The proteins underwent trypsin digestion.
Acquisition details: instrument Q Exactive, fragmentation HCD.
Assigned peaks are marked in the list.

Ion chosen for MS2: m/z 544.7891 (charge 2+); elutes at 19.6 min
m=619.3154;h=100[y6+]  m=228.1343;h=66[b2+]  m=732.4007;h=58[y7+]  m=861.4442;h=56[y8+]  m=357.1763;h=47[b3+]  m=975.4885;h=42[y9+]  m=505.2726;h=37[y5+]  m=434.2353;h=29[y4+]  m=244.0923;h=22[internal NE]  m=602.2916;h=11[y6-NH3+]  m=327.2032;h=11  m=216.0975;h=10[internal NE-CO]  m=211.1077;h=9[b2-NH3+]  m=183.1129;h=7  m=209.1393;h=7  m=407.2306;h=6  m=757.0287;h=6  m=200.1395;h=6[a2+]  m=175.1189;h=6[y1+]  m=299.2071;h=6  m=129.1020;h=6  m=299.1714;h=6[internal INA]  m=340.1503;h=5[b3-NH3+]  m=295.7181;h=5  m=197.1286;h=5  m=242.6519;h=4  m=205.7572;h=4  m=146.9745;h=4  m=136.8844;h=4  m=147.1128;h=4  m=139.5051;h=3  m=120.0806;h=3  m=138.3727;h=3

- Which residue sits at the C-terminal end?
  Residue: arginine (R).

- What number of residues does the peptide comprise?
  Length: 10 residues.

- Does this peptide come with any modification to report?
  Modifications to report: none.

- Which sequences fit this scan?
  INEINAGTTR 99%

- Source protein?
  Uncharacterized protein (THSYN_24305, A0A2K8UDU2), residues 77 to 86.